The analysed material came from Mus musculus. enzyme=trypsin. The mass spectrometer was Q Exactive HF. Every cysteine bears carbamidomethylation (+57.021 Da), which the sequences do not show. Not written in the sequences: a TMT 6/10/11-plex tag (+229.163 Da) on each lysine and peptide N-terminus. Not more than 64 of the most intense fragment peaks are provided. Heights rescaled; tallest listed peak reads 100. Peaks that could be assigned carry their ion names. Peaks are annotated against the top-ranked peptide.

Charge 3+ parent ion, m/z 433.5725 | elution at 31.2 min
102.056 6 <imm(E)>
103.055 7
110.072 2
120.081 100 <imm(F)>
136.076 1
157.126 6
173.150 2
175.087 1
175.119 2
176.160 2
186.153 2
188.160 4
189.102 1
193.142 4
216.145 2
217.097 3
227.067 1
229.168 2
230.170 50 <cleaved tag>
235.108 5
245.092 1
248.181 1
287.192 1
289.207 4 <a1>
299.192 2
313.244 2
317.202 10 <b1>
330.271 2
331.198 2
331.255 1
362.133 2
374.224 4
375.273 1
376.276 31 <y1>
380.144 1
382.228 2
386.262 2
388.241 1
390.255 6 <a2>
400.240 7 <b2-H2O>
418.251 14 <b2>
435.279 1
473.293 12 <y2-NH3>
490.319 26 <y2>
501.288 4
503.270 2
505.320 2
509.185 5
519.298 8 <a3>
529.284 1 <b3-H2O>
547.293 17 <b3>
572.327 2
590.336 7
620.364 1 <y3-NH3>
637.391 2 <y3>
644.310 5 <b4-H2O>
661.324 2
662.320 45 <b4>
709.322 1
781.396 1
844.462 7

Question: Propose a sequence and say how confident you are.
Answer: STEDFNK (99%)

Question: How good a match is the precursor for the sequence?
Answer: The m/z calculates to 433.5713, so the error is +2.8 ppm.